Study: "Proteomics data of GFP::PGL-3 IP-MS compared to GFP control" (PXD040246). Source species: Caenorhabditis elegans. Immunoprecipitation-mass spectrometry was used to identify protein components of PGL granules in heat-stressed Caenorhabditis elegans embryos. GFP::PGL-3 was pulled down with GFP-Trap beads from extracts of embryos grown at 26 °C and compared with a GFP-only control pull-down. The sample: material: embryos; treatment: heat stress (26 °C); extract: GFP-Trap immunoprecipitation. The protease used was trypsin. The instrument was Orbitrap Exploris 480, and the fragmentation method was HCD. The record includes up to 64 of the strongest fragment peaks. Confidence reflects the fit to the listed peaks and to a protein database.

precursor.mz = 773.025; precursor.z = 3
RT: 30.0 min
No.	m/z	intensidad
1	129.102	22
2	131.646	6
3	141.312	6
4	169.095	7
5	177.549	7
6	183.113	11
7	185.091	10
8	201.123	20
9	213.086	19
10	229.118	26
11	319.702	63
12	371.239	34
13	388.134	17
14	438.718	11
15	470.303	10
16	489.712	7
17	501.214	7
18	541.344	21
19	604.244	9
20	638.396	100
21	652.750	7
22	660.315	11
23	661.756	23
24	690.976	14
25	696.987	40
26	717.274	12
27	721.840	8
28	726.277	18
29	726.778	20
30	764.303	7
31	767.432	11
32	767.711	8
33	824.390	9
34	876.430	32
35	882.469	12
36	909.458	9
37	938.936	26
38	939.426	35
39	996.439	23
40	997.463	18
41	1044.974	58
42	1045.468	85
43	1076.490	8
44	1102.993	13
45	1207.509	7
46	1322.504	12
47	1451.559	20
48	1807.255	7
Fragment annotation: 638.396: y6, 1045.468: y18^2 isotope, 319.702: y6^2, 1044.974: y18^2, 696.987: y18^3, 371.239: y3, 229.118: b2, 938.936: y16^2, 996.439: y17^2, 541.344: y5, 201.123: a2, 213.086: int DP, 882.469: y8, 767.432: y7, 185.091: int DP-CO, 470.303: y4, 824.390: y14^2, 1076.490: b9, 169.095: int PA
Candidates:
1. LDPDTQSRYEDDDEPAVPVR: confident
Formula: C97H149N27O39 | Theoretical neutral mass: 2316.0506 Da | Order not shown by the fragments: L1-D2, T5-Q6, S7-Y9, E10-D12, P18-R20